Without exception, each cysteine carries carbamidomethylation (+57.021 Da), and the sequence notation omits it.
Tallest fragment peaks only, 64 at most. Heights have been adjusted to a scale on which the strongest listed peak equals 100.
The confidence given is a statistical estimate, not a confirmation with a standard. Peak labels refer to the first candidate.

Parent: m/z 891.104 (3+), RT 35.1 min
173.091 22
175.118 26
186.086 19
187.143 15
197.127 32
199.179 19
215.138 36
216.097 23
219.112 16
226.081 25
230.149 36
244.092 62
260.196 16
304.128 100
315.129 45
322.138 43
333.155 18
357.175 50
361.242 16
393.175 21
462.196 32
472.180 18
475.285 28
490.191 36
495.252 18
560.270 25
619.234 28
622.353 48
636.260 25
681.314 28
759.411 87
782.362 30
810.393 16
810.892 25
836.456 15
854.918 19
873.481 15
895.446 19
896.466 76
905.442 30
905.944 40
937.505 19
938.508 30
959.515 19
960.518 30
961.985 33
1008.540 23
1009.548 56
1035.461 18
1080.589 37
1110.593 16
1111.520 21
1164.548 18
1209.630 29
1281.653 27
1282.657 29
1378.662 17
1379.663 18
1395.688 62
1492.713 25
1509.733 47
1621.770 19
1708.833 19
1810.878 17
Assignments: 260.196 is y2 +LK, 361.242 is y3 +T, 475.285 is y4 +N, 622.353 is y5 +F, 759.411 is y6 +H, 896.466 is y7 +H, 1009.548 is y8 +L, 1080.589 is y9 +A, 1209.630 is y10 +E, 1395.688 is y12 +GE, 1509.733 is y13 +N, 1708.833 is y15 +AQ, 854.918 is y15++, 905.442 is y16++ +T, 961.985 is y17++ +I, 322.138 is b3 +SSF, 393.175 is b4 +A, 636.260 is b6 +NE, 1378.662 is y12-NH3, 1492.713 is y13-NH3, 810.393 is y14-H2O++, 810.892 is y14-NH3++, 304.128 is b3-H2O, 490.191 is b5-NH3, 619.234 is b6-NH3, 173.091 is internal-TA, 186.086 is internal-AN, 187.143 is internal-IT-CO, 197.127 is internal-IT-H2O, 215.138 is internal-IT, 216.097 is internal-NT, 219.112 is internal-FA, 226.081 is internal-NE-H2O, 244.092 is internal-NE, 315.129 is internal-ANE, 333.155 is internal-FAN, 357.175 is internal-NEI, 462.196 is internal-FANE, 905.944 is y16++ isotope, 1379.663 is y12-NH3 isotope
Call: SSFANEIITAQNGEEALHHFNTLK (confidence 99%)
PTMs: none
Elemental formula: C117H179N33O39
Calculated monoisotopic mass: 2670.3038 Da
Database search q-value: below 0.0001
Measured neutral mass: 2670.290 Da

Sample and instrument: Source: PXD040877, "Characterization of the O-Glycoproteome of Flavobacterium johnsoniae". Source organism: Flavobacterium johnsoniae UW101. Experimental condition: strain: UW101; material: soluble fraction; extract: SDS-PAGE gel bands, trypsin digest. The proteins had been digested by trypsin. Instrument | Orbitrap Fusion Lumos.